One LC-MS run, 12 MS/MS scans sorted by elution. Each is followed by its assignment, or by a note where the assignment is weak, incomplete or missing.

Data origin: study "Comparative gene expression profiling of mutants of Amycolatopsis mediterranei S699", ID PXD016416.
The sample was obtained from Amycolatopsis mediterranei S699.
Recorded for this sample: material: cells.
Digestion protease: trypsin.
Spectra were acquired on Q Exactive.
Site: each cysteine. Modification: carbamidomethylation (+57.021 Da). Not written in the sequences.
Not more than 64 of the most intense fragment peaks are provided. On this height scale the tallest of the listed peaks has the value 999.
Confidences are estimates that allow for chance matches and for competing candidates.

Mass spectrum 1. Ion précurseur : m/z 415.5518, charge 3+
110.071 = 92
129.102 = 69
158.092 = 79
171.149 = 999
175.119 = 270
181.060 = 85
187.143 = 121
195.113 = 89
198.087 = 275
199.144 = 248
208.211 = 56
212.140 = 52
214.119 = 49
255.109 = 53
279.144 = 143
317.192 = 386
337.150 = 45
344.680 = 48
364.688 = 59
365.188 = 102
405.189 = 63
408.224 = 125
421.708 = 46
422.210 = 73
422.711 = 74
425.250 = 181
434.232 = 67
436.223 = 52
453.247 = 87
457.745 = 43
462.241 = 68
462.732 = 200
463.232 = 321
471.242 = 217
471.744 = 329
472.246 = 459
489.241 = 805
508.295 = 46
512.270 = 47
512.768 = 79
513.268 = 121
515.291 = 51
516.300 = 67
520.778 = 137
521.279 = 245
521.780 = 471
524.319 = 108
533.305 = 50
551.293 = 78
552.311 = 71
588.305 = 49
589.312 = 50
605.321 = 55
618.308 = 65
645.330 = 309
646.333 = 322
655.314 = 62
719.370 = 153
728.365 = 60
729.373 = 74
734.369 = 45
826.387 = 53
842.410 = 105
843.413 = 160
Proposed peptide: unknown

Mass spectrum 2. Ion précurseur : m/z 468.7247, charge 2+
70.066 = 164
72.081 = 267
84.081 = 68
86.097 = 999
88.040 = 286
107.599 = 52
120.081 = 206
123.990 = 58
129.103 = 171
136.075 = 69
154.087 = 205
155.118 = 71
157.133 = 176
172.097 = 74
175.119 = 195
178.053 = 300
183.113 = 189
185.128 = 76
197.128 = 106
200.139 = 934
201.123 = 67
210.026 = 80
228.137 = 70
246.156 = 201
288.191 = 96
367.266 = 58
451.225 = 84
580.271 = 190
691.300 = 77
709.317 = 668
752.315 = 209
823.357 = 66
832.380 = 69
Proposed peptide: NIEEFER
Confidence in the match: favoured, 70%
Lower-ranked matches: other [outside chance, 30%]
Ion assignments: 86.097 L/I immonium, 120.081 F immonium, 175.119 y1, 200.139 a2, 228.137 b2, 451.225 y3, 580.271 y4, 691.300 y5-H2O, 709.317 y5

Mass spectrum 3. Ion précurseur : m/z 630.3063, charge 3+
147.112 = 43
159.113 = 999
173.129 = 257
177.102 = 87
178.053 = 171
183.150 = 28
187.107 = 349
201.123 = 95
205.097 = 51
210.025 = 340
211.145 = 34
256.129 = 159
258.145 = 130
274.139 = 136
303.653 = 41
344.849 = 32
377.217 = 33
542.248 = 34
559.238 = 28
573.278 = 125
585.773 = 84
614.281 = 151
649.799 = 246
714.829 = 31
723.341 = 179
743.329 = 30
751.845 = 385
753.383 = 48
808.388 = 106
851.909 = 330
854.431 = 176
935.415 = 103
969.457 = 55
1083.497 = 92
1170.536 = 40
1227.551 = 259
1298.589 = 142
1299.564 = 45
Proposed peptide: SVSLGFAGSNDTGTRYEK
Confidence in the match: secure, 99%
Cleavages seen: 12 of 17
Ion assignments: 147.112 y1, 159.113 a2, 173.129 internal SL-CO, 177.102 internal GF-CO, 187.107 b2, 201.123 internal SL, 205.097 internal GF, 256.129 b3-H2O, 258.145 y2-H2O, 274.139 b3, 542.248 y9^2, 585.773 y10^2, 614.281 y11^2, 649.799 y12^2, 714.829 y13-NH3^2, 723.341 y13^2, 743.329 y14-NH3^2, 751.845 y14^2, 753.383 y6, 808.388 y15^2, 851.909 y16^2, 854.431 y7, 969.457 y8, 1083.497 y9, 1170.536 y10, 1227.551 y11, 1298.589 y12

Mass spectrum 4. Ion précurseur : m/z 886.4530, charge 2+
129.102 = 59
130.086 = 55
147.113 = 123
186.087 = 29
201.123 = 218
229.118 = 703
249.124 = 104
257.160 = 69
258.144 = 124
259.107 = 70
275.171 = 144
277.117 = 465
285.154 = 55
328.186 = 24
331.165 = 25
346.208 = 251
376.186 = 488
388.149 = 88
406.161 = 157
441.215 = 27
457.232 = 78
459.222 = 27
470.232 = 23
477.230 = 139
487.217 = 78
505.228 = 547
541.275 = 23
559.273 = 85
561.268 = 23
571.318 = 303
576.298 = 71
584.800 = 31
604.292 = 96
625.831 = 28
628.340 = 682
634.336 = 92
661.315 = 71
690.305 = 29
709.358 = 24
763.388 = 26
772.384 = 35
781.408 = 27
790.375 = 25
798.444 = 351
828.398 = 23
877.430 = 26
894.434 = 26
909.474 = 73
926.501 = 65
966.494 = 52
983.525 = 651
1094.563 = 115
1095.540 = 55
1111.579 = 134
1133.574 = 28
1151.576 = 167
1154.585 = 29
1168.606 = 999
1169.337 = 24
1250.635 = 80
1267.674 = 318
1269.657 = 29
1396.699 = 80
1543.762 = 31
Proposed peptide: VEFEIGQGQKGPQAQR
Confidence in the match: favoured, 75%
Lower-ranked matches: other [outside chance, 25%]
Ion assignments: 201.123 a2, 229.118 b2, 376.186 b3, 388.149 internal EFE-H2O, 406.161 internal EFE, 477.230 a4, 487.217 b4-H2O, 505.228 b4, 625.831 y12-NH3^2, 634.336 y12^2, 763.388 y14-H2O^2, 772.384 y14^2, 828.398 y15-NH3^2, 877.430 p-H2O^2, 1154.585 y11, 1250.635 y12-NH3, 1267.674 y12, 1396.699 y13, 1543.762 y14

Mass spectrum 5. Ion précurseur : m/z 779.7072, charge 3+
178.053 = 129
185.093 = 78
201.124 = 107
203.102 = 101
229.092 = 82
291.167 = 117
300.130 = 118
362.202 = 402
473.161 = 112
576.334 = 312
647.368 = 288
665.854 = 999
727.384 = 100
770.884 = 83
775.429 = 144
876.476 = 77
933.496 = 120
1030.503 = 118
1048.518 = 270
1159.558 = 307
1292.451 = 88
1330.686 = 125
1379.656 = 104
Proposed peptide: GGQDDSLVSVTTEDGTQATIAGSK
Confidence in the match: probable, 90%
Cleavages seen: 10 of 23
Ion assignments: 185.093 internal TT-H2O, 201.124 internal SL, 203.102 internal TT, 291.167 y3, 362.202 y4, 473.161 b5, 576.334 y6, 647.368 y7, 775.429 y8, 876.476 y9, 933.496 y10, 1030.503 y11-H2O, 1048.518 y11, 1159.558 y12-H2O, 1379.656 y14

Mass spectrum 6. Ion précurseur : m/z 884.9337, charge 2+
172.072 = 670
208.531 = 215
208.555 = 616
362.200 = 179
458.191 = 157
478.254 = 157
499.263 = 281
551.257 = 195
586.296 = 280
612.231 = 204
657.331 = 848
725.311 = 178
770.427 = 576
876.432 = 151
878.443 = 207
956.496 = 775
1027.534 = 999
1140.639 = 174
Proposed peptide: GNLDDNLAWIASHTNK
Confidence in the match: secure, 99%
Cleavages seen: 7 of 15
Ion assignments: 172.072 b2, 362.200 y3, 458.191 internal NLDD, 499.263 y4, 586.296 y5, 612.231 b6-NH3, 657.331 y6, 725.311 b7-NH3, 956.496 y8, 1027.534 y9

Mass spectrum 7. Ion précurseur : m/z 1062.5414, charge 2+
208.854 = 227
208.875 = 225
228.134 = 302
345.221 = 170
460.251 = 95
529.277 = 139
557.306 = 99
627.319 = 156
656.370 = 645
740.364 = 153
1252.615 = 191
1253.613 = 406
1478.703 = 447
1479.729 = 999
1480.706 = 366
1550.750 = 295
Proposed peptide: AGVVTFAPEPGNGVGDPVDVAR
Confidence in the match: probable, 90%
Cleavages seen: 6 of 21
Ion assignments: 228.134 b3, 345.221 y3, 460.251 y4, 557.306 b6-H2O, 656.370 y6, 1252.615 y13, 1478.703 y15

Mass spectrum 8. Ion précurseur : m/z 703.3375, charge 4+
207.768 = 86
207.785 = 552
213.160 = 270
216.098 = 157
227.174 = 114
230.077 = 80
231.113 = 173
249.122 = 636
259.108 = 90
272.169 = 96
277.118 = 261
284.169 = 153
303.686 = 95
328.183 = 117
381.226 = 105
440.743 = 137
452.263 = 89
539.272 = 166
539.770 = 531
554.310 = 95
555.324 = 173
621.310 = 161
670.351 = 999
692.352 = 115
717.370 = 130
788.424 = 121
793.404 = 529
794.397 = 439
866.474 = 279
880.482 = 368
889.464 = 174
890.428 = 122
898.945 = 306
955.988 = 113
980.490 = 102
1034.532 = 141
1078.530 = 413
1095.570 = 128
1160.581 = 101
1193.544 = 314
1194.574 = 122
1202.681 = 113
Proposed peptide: no peptide assigned

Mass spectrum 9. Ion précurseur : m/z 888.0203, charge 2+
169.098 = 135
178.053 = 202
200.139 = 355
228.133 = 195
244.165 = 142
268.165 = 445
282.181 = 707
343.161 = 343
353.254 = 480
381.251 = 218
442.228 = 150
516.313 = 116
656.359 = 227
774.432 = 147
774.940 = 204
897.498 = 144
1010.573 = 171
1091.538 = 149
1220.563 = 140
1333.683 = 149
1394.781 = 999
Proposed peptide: LPAVPSTVLVAAPDVTPK
Confidence in the match: probable, 90%
Cleavages seen: 6 of 17
Ion assignments: 169.098 internal PA, 244.165 y2, 268.165 internal PAV, 282.181 b3, 353.254 a4, 381.251 b4, 656.359 y6, 774.432 y16-NH3^2, 774.940 y16-NH3^2+i, 897.498 y9, 1010.573 y10, 1394.781 y14

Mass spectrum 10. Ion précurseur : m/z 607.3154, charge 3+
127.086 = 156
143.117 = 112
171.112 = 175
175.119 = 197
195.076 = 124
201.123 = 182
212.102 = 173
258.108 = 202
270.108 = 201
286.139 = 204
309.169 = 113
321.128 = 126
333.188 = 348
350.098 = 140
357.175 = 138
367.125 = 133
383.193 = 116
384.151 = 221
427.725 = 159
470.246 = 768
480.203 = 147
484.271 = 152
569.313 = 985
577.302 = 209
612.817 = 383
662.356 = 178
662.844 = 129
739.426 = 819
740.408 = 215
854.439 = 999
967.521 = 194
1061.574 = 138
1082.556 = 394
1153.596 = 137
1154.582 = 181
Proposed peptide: NPGDIVAADIDGIVHSAR
Confidence in the match: secure, 99%
Cleavages seen: 13 of 17
Ion assignments: 143.117 internal VA-CO, 171.112 internal VA, 175.119 y1, 195.076 b2-NH3, 212.102 b2, 258.108 internal AAD, 270.108 internal PGD, 286.139 internal GDI, 333.188 y3, 357.175 internal VAAD, 367.125 b4-NH3, 383.193 internal PGDI, 384.151 b4, 427.725 y8^2, 470.246 y4, 480.203 b5-NH3, 484.271 y9^2, 569.313 y5, 577.302 y11^2, 612.817 y12^2, 662.356 y13^2, 739.426 y7, 854.439 y8, 967.521 y9, 1082.556 y10, 1153.596 y11

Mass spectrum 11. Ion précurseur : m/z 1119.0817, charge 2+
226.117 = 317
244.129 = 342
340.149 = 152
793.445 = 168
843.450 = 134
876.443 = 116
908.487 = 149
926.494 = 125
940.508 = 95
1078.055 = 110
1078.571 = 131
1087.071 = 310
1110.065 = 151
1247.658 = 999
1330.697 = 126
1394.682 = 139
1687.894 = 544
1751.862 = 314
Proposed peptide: ELDKPFLM(+15.99)PIEDVFTITGR
Confidence in the match: probable, 90%
Cleavages seen: 6 of 18
Ion assignments: 340.149 b3-H2O, 793.445 y7, 843.450 b7, 876.443 y15^2, 908.487 y8, 926.494 b8-CH4SO, 940.508 y16^2, 1087.071 p-CH4SO^2, 1110.065 p-H2O^2, 1247.658 y11, 1394.682 y12, 1687.894 y15-CH4SO, 1751.862 y15

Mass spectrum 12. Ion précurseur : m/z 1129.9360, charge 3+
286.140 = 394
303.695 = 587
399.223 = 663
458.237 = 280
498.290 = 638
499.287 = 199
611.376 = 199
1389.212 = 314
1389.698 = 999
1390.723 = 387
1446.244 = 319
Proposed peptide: GVELVLPVDVLAATGFAADAEHEVVAATAIPADR
Confidence in the match: uncertain, 60%
Lower-ranked matches: other [uncertain, 40%]
Ion assignments: 286.140 b3, 399.223 b4, 458.237 y4, 498.290 b5, 611.376 b6, 1389.212 y28^2